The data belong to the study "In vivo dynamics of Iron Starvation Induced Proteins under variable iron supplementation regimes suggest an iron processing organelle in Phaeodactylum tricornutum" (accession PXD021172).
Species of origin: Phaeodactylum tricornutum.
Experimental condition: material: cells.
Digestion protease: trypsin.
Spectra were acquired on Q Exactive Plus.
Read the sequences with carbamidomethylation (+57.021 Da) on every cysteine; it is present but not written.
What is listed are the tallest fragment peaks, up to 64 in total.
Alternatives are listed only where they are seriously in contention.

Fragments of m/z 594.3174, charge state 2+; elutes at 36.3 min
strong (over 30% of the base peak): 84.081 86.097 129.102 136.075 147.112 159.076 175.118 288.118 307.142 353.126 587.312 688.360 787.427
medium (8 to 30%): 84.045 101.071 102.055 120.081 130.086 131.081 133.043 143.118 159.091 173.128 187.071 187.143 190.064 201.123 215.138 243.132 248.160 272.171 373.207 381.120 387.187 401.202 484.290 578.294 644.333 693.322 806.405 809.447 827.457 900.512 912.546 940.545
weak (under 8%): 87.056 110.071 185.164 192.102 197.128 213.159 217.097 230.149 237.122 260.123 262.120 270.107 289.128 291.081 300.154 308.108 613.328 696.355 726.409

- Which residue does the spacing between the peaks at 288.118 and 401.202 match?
  The spacing of 113.084 matches leucine or isoleucine (L/I), whose residue mass is 113.084.

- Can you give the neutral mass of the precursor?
  1186.620 Da, obtained as 2 × (m/z − 1.00728).

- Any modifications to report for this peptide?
  No, nothing to report.

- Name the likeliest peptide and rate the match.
  TGEIVTPSLDR (0.99)

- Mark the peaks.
  84.05 -> immonium E-H2O, 86.10 -> immonium L/I, 102.06 -> immonium E, 131.08 -> a2, 159.08 -> b2, 173.13 -> internal VT-CO, 175.12 -> y1, 185.16 -> internal IV-CO, 187.07 -> internal GE, 201.12 -> internal VT, 213.16 -> internal IV, 215.14 -> internal EI-CO, 243.13 -> internal EI, 260.12 -> a3, 270.11 -> b3-H2O, 288.12 -> b3, 300.15 -> internal GEI, 373.21 -> a4, 401.20 -> b4, 587.31 -> y5, 688.36 -> y6, 787.43 -> y7, 900.51 -> y8
Probable second peptide in the scan: RVLDELTLTK [z=2] - 147.11 -> y1, 248.16 -> y2, 613.33 -> b5, 726.41 -> b6, 827.46 -> b7, 940.55 -> b8